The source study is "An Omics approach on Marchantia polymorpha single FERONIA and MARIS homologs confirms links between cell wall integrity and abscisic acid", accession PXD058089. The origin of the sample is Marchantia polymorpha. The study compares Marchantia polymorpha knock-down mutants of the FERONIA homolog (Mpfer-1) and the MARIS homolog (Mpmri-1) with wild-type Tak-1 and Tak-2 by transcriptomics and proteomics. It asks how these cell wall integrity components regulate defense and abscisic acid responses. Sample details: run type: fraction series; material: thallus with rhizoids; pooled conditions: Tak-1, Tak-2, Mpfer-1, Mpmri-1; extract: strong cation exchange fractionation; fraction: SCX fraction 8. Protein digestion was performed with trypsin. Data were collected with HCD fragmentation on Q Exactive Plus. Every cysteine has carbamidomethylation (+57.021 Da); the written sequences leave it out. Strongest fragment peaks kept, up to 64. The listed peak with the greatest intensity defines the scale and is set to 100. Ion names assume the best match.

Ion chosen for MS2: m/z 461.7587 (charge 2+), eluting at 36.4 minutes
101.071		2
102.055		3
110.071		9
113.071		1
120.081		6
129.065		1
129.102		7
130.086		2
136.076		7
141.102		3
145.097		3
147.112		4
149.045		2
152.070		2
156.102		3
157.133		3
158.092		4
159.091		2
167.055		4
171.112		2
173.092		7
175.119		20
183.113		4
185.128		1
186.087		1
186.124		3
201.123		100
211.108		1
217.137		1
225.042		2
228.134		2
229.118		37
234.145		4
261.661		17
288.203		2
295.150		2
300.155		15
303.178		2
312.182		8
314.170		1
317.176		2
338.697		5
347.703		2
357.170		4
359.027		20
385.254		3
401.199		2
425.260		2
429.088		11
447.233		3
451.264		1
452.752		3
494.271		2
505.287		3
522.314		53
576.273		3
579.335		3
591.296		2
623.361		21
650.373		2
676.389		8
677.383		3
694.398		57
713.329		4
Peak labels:
110.071  immonium H
145.097  int. AT-CO
157.133  int. IA-CO
158.092  y1-NH3
173.092  int. AT
175.119  y1
185.128  int. IA
201.123  a2
211.108  b2-H2O
229.118  b2
261.661  y4++
295.150  y2-NH3
300.155  b3
303.178  y5-H2O++
338.697  y6-H2O++
347.703  y6++
401.199  b4
425.260  y3
452.752  prec-H2O++
505.287  y4-NH3
522.314  y4
623.361  y5
676.389  y6-H2O
694.398  y6
Top hit: DIATPLHR (prob. 0.99)
Chemical formula: C40H67N13O12; Calculated monoisotopic mass: 921.5032 Da; Precursor error: -0.4 ppm; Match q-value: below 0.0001; Protein: Nucleoporin autopeptidase (AXG93_2490s1180, A0A176W5L6); Location: 752-759; Organism: Marchantia polymorpha; Observed mass: 921.503 Da; Order not fixed by the main ion series: D1-I2, L6-H7